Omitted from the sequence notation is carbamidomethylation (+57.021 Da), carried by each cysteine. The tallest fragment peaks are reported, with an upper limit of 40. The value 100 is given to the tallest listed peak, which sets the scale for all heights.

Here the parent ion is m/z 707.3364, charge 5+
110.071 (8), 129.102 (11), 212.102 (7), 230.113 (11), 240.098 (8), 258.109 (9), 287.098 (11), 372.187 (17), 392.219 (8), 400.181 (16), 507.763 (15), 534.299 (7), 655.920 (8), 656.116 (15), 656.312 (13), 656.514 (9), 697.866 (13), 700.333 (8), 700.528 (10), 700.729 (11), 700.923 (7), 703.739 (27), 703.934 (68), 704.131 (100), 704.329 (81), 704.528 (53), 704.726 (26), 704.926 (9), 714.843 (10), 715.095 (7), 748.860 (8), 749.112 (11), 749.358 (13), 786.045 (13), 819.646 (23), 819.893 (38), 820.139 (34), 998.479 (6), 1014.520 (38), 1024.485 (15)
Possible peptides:
  QEPWHGENAKGESGQSTNREQDLLSHEQKGR (confidence 0.60)
  anything else (confidence 0.40)
Neutral mass: 3531.646 Da
Peak annotations: 704.131 (prec-NH3^5 M+1); 704.329 (prec-NH3^5 M+2); 703.934 (prec-NH3^5); 704.528 (prec-NH3^5 M+3); 703.739 (prec-H2O^5); 656.116 (y(29)^5 M+1); 786.045 (y(21)^3); 656.312 (y(29)^5 M+2); 230.113 (a(2)); 656.514 (y(29)^5 M+3); 258.109 (b(2)); 240.098 (b(2)-H2O); 655.920 (y(29)^5); 110.071 (H immonium); 534.299 (y(9)^2)

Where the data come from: Organism of origin: Homo sapiens. Experimental condition: material: ejaculated spermatozoa. The enzyme used for digestion was trypsin. Note that fragmentation was by HCD.